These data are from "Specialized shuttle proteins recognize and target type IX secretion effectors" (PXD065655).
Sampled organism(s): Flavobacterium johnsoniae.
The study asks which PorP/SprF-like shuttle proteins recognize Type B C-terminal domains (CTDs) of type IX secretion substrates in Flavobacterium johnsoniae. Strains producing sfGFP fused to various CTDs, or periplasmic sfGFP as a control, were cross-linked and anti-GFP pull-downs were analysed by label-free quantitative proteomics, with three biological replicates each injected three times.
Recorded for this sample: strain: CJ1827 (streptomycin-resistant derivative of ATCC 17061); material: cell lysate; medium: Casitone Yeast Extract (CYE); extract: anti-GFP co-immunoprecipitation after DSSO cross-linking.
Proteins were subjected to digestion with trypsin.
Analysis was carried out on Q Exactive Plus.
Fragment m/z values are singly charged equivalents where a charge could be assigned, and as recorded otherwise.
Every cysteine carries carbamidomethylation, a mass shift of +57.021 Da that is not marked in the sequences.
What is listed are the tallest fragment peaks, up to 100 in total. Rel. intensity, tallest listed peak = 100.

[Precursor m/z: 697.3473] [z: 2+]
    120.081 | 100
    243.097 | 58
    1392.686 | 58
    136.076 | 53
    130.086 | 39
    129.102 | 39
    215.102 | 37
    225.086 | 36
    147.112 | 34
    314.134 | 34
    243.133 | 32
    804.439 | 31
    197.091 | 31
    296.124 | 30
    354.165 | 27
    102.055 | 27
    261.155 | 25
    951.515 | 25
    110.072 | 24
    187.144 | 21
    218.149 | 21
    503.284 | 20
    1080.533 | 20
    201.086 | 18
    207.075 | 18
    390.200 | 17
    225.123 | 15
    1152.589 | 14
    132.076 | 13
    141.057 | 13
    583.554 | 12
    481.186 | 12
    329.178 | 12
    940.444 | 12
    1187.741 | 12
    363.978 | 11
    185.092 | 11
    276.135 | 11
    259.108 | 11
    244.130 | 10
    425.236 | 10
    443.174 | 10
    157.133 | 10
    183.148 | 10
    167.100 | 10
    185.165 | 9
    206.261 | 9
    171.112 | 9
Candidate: (ac)-EAAEFTSLLENK, 80%
What each peak is: 102.055 -> imm. E, 120.081 -> imm. F, 129.102 -> y1-H2O, 130.086 -> y1-NH3, 147.112 -> y1, 201.086 -> int(AE), 215.102 -> a2, 225.086 -> b2-H2O, 225.123 -> int(LE-H2O), 243.097 -> b2, 243.133 -> int(LE), 244.130 -> y2-NH3, 261.155 -> y2, 296.124 -> b3-H2O, 314.134 -> b3, 390.200 -> y3, 443.174 -> b4, 503.284 -> y4, 804.439 -> y7, 951.515 -> y8